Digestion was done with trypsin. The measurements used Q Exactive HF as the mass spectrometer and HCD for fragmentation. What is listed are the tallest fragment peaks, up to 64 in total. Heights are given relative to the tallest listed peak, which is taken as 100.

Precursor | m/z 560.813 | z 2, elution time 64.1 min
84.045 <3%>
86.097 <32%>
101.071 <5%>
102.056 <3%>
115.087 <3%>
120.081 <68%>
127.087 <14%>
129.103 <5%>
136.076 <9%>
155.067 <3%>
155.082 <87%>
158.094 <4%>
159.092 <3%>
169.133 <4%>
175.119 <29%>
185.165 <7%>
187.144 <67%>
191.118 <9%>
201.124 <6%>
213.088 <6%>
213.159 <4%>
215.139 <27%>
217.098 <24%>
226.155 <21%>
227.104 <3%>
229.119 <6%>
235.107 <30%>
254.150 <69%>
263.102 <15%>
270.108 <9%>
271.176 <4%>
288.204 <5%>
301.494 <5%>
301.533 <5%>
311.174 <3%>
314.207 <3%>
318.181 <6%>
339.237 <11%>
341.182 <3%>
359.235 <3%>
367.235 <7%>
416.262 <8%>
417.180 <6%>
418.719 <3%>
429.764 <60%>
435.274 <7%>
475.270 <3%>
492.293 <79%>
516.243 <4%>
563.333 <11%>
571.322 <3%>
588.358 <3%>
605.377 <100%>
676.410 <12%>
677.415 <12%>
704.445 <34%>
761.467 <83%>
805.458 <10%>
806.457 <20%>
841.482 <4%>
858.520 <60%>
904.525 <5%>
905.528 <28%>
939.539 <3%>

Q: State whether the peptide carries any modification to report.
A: No modifications to list.

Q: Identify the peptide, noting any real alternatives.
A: FDPGVLGFLR
P(correct): 99%

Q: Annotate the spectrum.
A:
* 86.097 = Imm-L/I
* 120.081 = Imm-F
* 127.087 = int PG-28
* 155.082 = int PG
* 158.094 = y1-17
* 175.119 = y1
* 185.165 = int VL-28
* 213.088 = int DP
* 213.159 = int VL
* 235.107 = a2
* 254.150 = int PGV
* 263.102 = b2
* 270.108 = int DPG
* 271.176 = y2-17
* 288.204 = y2
* 318.181 = int LGF
* 367.235 = int PGVL
* 417.180 = b4
* 429.764 = y8^2
* 435.274 = y3
* 475.270 = y4-17
* 492.293 = y4
* 516.243 = b5
* 571.322 = int PGVLGF
* 605.377 = y5
* 704.445 = y6
* 761.467 = y7
* 858.520 = y8
Probably co-isolated: TLVELFGLAR (2+, m/z 559.83): b2 215.139, b3 314.207, y4 416.262, y5 563.333, y6 676.410, y7 805.458, y8 904.525